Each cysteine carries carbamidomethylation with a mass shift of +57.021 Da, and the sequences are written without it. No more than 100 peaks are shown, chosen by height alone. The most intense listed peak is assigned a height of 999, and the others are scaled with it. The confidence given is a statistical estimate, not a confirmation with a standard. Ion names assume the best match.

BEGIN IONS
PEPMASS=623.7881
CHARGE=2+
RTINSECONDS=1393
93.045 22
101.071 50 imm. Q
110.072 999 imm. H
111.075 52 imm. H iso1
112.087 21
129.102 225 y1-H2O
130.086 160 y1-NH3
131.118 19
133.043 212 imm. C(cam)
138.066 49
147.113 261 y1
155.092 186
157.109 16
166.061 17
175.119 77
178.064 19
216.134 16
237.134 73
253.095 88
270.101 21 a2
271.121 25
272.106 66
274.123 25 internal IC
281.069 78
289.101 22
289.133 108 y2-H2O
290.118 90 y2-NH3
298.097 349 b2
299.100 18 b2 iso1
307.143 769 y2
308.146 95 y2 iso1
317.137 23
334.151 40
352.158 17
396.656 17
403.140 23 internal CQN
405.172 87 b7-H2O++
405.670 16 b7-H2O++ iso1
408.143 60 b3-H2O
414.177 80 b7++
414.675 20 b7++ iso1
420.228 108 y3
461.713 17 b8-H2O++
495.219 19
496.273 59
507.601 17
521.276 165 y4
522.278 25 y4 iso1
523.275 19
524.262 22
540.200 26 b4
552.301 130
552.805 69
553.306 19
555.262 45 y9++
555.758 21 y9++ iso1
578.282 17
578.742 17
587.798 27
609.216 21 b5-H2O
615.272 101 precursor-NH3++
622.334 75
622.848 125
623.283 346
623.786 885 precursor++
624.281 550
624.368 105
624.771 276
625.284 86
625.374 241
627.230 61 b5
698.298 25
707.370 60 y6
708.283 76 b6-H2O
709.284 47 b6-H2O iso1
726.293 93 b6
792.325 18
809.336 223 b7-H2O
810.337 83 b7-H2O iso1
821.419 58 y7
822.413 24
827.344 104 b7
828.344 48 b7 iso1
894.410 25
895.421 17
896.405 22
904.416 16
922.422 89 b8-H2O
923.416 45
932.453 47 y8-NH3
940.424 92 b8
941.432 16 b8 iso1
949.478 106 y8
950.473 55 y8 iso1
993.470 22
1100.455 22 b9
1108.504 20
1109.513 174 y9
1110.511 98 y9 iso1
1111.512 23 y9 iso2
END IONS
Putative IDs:
1) HCQNSVTICK (confidence 99%)
Modifications: only the fixed ones
Chemical formula: C49H83N17O17S2
Mass error: +1.8 ppm
Explained intensity: 67%
Order not fixed by the main ion series: none

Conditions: The sample derives from Homo sapiens. The sample: material: peripheral blood mononuclear cell nuclear extract; treatment: none (nuclear proteome); extract: nuclear extract, FASP digest; method: label-free, SAX fractionation; fraction: SAX pH 11. Fragmentation used: HCD.